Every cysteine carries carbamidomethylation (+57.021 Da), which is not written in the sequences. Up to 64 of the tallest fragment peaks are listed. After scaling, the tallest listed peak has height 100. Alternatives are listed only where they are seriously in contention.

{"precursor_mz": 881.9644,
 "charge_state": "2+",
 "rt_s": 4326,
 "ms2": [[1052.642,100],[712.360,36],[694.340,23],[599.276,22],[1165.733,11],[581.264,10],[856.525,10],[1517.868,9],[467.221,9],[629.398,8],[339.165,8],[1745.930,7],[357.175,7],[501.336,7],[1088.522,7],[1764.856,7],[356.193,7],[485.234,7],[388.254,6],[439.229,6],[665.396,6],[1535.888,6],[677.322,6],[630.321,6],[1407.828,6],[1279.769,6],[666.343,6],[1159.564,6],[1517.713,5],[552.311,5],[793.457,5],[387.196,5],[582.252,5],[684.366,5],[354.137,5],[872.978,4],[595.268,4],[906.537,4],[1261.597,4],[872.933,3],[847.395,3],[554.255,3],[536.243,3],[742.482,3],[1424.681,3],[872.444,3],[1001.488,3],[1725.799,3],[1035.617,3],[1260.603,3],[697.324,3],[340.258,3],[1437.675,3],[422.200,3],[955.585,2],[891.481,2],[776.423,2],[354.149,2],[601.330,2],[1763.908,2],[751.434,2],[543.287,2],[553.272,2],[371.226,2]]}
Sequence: LLIYTASELESGVPDR
Assignment confidence: 90%
PTMs: none; Elemental formula: C78H127N19O27; Backbone bonds with an ion: 9 of 15; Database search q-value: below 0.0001; Neutral mass: 1761.914 Da
Labelled peaks:
| m/z | ion |
|---|---|
| 340.258 | b3 |
| 387.196 | y3 |
| 536.243 | y10-NH3²⁺ |
| 543.287 | y5 |
| 630.321 | y6 |
| 872.444 | y8 |
| 891.481 | b8 |
| 1001.488 | y9 |
| 1088.522 | y10 |
| 1159.564 | y11 |
| 1260.603 | y12 |
| 1261.597 | y12 13C |
Apparently also in the isolation window: EVQQNIPVNLQIQLK, 2+, precursor 882.50. Ions: b3 357.175, y3 388.254, b4 485.234, y4 501.336, b5 599.276, y5 629.398, b6 712.360, y6 742.482, y7 856.525, y8 955.585, y9 1052.642, y10 1165.733, y11 1279.769, y12 1407.828, y13 1535.888

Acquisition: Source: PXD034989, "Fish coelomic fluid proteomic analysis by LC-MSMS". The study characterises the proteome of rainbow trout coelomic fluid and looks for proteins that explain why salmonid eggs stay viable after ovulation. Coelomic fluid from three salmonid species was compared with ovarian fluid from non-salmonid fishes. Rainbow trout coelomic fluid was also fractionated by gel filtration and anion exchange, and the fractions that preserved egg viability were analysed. Whole fluids stacked on NuPAGE gel and in-gel trypsin digested; HPLC fractions digested in solution. nanoLC on Aurora C18 column with 120 min (fluids) or 40 min (fractions) gradient, timsTOF Pro PASEF DDA. Enzymatic digestion was performed using trypsin. Spectra were acquired on timsTOF Pro.